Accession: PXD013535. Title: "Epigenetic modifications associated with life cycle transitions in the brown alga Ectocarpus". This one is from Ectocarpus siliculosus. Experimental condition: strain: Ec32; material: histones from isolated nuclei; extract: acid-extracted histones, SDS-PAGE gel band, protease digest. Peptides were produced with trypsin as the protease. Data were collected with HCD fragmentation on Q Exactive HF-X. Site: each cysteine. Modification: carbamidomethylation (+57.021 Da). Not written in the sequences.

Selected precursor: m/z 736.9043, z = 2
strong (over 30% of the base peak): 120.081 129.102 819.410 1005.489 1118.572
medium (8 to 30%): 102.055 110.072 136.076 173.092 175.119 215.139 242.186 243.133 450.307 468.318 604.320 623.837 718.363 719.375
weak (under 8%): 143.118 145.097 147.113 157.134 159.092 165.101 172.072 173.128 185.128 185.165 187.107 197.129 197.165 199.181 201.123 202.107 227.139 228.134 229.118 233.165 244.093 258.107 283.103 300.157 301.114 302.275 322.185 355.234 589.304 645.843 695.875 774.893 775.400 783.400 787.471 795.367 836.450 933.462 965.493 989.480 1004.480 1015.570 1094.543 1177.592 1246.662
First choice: (ac)-ALKLWTNPANFR
Posterior probability: 0.99
Competing matches: none
Monoisotopic mass: 1471.7936 Da; Precursor mass error: +0.3 ppm; Source protein: Eukaryotic elongation factor-1 B gamma (EEF1Bgamma, D7G6C4); Position in protein: 2-13; Species: Ectocarpus siliculosus; Measured neutral mass: 1471.794 Da; Order taken from the database: A1-L2, P8-N10
Fragment ions:
120.081 → immonium F
159.092 → immonium W
175.119 → y1
227.139 → b2
242.186 → internal-LK
322.185 → y2
355.234 → b3
450.307 → b4-H2O
468.318 → b4
604.320 → y5
623.837 → y10^2+
718.363 → y6
819.410 → y7
1005.489 → y8
1118.572 → y9
1246.662 → y10